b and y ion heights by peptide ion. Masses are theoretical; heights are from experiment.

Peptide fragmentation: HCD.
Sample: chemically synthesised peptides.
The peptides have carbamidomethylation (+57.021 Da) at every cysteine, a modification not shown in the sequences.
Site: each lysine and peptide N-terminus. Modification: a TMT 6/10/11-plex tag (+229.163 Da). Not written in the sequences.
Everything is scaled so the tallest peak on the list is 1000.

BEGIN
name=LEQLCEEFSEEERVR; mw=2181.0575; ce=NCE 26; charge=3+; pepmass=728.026
- 175.119 | 780 y1
- 215.648 | 1000 y3++
- 274.187 | 150 y2
- 280.169 | 730 y4++
- 343.254 | 310 b1
- 344.690 | 400 y5++
- 452.728 | 100 y7++
- 472.297 | 240 b2
- 526.262 | 720 y8++
- 590.783 | 650 y9++
- 600.355 | 280 b3
- 655.305 | 70 y10++
- 688.374 | 90 y5
- 713.440 | 470 b4
- 735.320 | 100 y11++
- 791.862 | 110 y12++
- 855.891 | 320 y13++
- 873.470 | 230 b5
- 904.448 | 100 y7
- 920.413 | 360 y14++
- 954.946 | 430 b13++
- 1002.513 | 370 b6
- 1004.480 | 750 b14++
- 1051.517 | 90 y8
- 1131.555 | 430 b7
- 1278.624 | 70 b8
- 1623.741 | 100 b11
- 1752.784 | 90 b12
END

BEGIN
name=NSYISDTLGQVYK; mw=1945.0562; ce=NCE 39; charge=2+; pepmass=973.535
- 344.213 | 600 b1
- 376.276 | 1000 y1
- 431.245 | 720 b2
- 539.339 | 860 y2
- 594.308 | 910 b3
- 638.407 | 390 y3
- 707.393 | 470 b4
- 766.466 | 140 y4
- 794.425 | 200 b5
- 823.488 | 420 y5
- 909.452 | 750 b6
- 936.572 | 130 y6
- 1010.499 | 330 b7
- 1037.619 | 240 y7
- 1123.583 | 120 b8
- 1152.646 | 70 y8
- 1180.605 | 100 b9
- 1239.678 | 160 y9
- 1308.663 | 150 b10
- 1352.762 | 40 y10
- 1407.732 | 50 b11
END

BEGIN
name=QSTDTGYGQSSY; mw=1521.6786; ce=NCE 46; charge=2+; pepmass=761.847
- 182.081 | 390 y1
- 269.113 | 110 y2
- 358.229 | 440 b1
- 445.261 | 230 b2
- 546.308 | 190 b3
- 661.335 | 1000 b4
- 762.383 | 340 b5
- 819.405 | 730 b6
- 982.468 | 70 b7
- 1039.489 | 50 b8
END

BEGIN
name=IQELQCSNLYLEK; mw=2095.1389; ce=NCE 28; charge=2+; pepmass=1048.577
- 343.254 | 470 b1
- 376.276 | 1000 y1
- 471.313 | 300 b2
- 505.318 | 530 y2
- 600.355 | 490 b3
- 618.402 | 400 y3
- 713.440 | 520 b4
- 781.466 | 410 y4
- 841.498 | 400 b5
- 894.550 | 130 y5
- 1001.529 | 240 b6
- 1008.593 | 170 y6
- 1088.561 | 160 b7
- 1095.625 | 260 y7
- 1202.604 | 130 b8
- 1255.655 | 420 y8
- 1315.688 | 210 b9
- 1383.714 | 430 y9
- 1478.751 | 160 b10
- 1496.798 | 180 y10
- 1625.841 | 220 y11
- 1720.878 | 160 b12
END

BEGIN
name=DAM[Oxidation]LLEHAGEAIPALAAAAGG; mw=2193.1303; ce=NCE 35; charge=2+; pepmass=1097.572
- 133.061 | 10 y2
- 204.098 | 20 y3
- 345.197 | 60 b1
- 416.234 | 20 b2
- 563.270 | 30 b3
- 656.824 | 520 b10++
- 676.354 | 50 b4
- 692.342 | 1000 b11++
- 698.383 | 60 y9
- 748.884 | 500 b12++
- 789.438 | 70 b5
- 797.411 | 30 b13++
- 832.929 | 120 b14++
- 889.471 | 50 b15++
- 918.480 | 120 b6
- 924.990 | 60 b16++
- 925.477 | 40 y20++
- 960.509 | 40 b17++
- 996.027 | 10 b18++
- 1055.539 | 50 b7
- 1126.576 | 30 b8
- 1183.598 | 10 b9
- 1312.641 | 40 b10
- 1383.678 | 70 b11
- 1496.762 | 80 b12
END

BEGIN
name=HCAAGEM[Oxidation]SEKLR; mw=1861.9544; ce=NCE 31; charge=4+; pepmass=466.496
- 175.119 | 186 y1
- 184.118 | 144 b1++
- 264.134 | 1000 b2++
- 288.203 | 21 y2
- 299.652 | 866 b3++
- 323.234 | 72 y3++
- 335.171 | 217 b4++
- 363.681 | 62 b5++
- 367.229 | 649 b1
- 387.755 | 82 y4++
- 398.883 | 31 y8+++
- 428.203 | 72 b6++
- 431.271 | 206 y5++
- 499.585 | 52 y11+++
- 504.789 | 247 y6++
- 527.260 | 175 b2
- 569.310 | 155 y7++
- 597.821 | 814 y8++
- 633.340 | 917 y9++
- 668.858 | 278 y10++
- 726.355 | 52 b5
- 748.874 | 52 y11++
- 855.398 | 31 b6
END

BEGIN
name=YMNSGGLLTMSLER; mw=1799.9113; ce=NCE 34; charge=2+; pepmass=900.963
- 175.119 | 1000 y1
- 393.234 | 1000 b1
- 524.274 | 571 b2
- 638.317 | 428 b3
- 725.349 | 143 b4
- 839.392 | 428 b6
- 849.450 | 143 y7
- 952.476 | 571 b7
- 1065.560 | 428 b8
- 1076.577 | 286 y10
- 1163.609 | 286 y11
- 1166.608 | 143 b9
- 1277.652 | 571 y12
- 1384.680 | 143 b11
- 1408.692 | 571 y13
- 1626.807 | 143 b13
END